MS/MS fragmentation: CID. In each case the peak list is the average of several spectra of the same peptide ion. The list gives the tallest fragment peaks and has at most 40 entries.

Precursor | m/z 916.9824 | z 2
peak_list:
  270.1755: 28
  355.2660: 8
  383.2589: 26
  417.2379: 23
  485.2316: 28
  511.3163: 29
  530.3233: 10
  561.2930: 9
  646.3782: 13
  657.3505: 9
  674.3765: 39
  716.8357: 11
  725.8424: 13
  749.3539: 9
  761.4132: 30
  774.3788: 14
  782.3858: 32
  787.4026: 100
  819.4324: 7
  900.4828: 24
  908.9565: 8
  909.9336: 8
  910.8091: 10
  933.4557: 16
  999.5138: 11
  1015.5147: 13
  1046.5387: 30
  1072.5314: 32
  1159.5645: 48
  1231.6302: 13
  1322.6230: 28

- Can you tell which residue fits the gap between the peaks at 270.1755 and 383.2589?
  A residue mass of 113.0841, that of leucine or isoleucine (L/I), matches the observed gap of 113.0834.

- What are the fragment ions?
  417.2379 = y4, 530.3233 = y5 +I, 787.4026 = y7 +PC[Carbamidomethyl], 900.4828 = y8 +L, 1015.5147 = y9 +D, 1072.5314 = y10 +G, 1159.5645 = y11 +S, 1322.6230 = y12 +Y, 725.8424 = y13^2 +Q, 782.3858 = y14^2 +L, 270.1755 = b3 +GIV, 383.2589 = b4 +L, 511.3163 = b5 +Q, 674.3765 = b6 +Y, 761.4132 = b7 +S, 933.4557 = b9 +GD, 1046.5387 = b10 +L, 716.8357 = y13-18^2, 657.3505 = b6-17, 355.2660 = a4, 646.3782 = a6

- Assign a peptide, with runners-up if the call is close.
  GIVLQYSGDLPC[Carbamidomethyl]INVGK [99%]

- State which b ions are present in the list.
  b3, b4, b5, b6, b7, b9 and b10.